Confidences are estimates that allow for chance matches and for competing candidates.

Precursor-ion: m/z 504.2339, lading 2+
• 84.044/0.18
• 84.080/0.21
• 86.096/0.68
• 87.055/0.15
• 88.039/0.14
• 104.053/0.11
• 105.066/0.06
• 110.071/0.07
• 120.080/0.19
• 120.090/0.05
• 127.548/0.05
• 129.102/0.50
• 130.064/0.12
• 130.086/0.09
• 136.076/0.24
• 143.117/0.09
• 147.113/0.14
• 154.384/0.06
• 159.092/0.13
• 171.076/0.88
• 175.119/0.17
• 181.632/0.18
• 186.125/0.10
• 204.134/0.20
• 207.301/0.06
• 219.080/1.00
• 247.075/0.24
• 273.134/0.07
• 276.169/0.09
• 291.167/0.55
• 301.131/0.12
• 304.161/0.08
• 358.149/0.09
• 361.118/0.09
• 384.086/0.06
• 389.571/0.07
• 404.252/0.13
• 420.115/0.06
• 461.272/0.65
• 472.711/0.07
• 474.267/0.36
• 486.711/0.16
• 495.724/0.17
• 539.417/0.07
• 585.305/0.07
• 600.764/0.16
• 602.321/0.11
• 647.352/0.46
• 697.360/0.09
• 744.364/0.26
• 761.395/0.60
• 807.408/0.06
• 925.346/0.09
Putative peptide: DMNWGLSGK (firm)
Elemental formula: C43H66N12O14S
Mass error: -1.0 ppm
Neutral mass: 1006.453 Da
Ion assignments:
147.113	y1
204.134	y2
291.167	y3
404.252	y4
461.272	y5
647.352	y6
761.395	y7
247.075	b2
361.118	b3
129.102	y1-H2O
130.086	y1-NH3
186.125	y2-H2O
744.364	y7-NH3
88.039	a1
219.080	a2
495.724	parent-NH3++
273.134	internal NW-CO
301.131	internal NW
358.149	internal NWG
84.080	imm(K-NH3)
86.096	imm(L/I)
87.055	imm(N)
104.053	imm(M)
159.092	imm(W)

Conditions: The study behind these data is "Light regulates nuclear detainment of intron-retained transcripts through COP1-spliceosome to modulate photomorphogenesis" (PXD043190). Biological source: Arabidopsis thaliana. Sample conditions: genotype: DCS1 overexpression (YFP tag); treatment: immunoprecipitation bait DCS1 (YFP tag). The sample was digested using trypsin. Instrument: Orbitrap Fusion (fragmentation by HCD).